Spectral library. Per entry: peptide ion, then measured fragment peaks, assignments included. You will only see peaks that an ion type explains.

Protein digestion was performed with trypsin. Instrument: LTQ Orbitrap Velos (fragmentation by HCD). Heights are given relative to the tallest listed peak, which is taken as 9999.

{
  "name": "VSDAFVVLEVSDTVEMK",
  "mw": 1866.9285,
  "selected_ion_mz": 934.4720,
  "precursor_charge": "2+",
  "peaks": [[120.080, 9999, "immonium F"], [129.102, 2665, "y1-H2O"], [130.086, 1304, "y1-NH3"], [147.112, 2129, "y1"], [187.107, 1663, "b2"], [274.102, 6388, "internal SDA"], [278.152, 2072, "y2"], [284.122, 1851, "b3-H2O"], [302.134, 4404, "b3"], [318.179, 1204, "internal AFV"], [334.141, 1861, "internal DAF"], [342.199, 2110, "internal VLE"], [345.179, 1271, "a4"], [373.171, 3480, "b4"], [389.181, 1410, "y3-H2O"], [407.195, 1848, "y3"], [421.172, 3818, "internal SDAF"], [492.244, 2272, "a5"], [502.227, 1768, "b5-H2O"], [506.264, 1690, "y4"], [520.242, 5201, "b5"], [607.305, 2702, "y5"], [619.307, 2358, "b6"], [809.360, 2784, "y7"], [908.429, 2161, "y8"], [1037.477, 2016, "y9"], [1249.625, 5148, "y11"], [1348.699, 1540, "y12"]]
}
Match confidence: 99%

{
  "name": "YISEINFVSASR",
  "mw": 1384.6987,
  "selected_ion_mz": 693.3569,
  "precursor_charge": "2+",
  "peaks": [[112.086, 258, "immonium R-NH3"], [120.080, 656, "immonium F"], [136.075, 9999, "immonium Y"], [158.091, 189, "y1-NH3"], [175.118, 1495, "y1"], [183.113, 171, "internal IS-H2O"], [189.085, 409, "internal SE-CO"], [201.123, 433, "internal IS"], [217.081, 1117, "internal SE"], [228.134, 348, "internal IN"], [234.124, 317, "internal NF-CO"], [245.123, 403, "y2-NH3"], [249.159, 8700, "a2"], [262.118, 424, "internal NF"], [262.152, 274, "y2"], [277.154, 1959, "b2"], [312.154, 532, "internal ISE-H2O"], [330.163, 559, "internal ISE"], [333.188, 361, "y3"], [346.176, 585, "b3-H2O"], [361.184, 255, "internal NFV"], [364.186, 627, "b3"], [403.192, 284, "y4-NH3"], [420.219, 1247, "y4"], [444.208, 512, "internal SEIN"], [475.219, 262, "b4-H2O"], [519.286, 1478, "y5"], [666.356, 1437, "y6"], [763.371, 383, "y7-NH3"], [780.398, 3996, "y7"], [893.482, 3056, "y8"], [1022.519, 864, "y9"], [1109.556, 4213, "y10"]]
}
Match confidence: 99%